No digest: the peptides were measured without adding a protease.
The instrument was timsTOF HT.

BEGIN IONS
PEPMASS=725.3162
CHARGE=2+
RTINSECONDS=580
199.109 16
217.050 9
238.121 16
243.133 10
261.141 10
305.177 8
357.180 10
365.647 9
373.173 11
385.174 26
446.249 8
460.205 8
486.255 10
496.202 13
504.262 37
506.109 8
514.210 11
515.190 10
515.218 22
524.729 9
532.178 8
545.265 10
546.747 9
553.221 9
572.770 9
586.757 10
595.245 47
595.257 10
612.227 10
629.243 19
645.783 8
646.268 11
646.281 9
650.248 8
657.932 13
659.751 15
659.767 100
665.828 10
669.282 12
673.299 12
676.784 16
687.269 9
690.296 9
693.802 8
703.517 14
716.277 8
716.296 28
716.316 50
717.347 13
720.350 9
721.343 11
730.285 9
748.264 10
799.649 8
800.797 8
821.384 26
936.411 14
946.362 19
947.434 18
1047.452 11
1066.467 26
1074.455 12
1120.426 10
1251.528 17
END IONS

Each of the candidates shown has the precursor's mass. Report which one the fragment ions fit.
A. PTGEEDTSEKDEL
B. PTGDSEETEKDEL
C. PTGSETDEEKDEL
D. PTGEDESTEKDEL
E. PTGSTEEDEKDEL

Answer: A
Matched b and y ions by option: 16 for A, 10 for B, 9 for C, 13 for D and 9 for E.

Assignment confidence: confident
Fragment ions: 199.109 (b(2)), 238.121 (b(3)-H2O), 243.133 (y(2)-H2O), 261.141 (y(2)), 373.173 (internal-EKD), 385.174 (b(4)), 460.205 (y(8)-NH3 2+), 486.255 (y(4)-H2O), 496.202 (b(5)-H2O), 504.262 (y(4)), 514.210 (b(5)), 524.729 (y(9)-NH3 2+), 595.245 (b(11) 2+), 629.243 (b(6)), 659.767 (b(12) 2+), 676.784 (y(12) 2+), 716.316 (precursor-H2O 2+), 720.350 (y(6)), 730.285 (b(7)), 821.384 (y(7)), 936.411 (y(8)), 946.362 (b(9)), 1047.452 (y(9)-H2O), 1074.455 (b(10)), 1251.528 (y(11))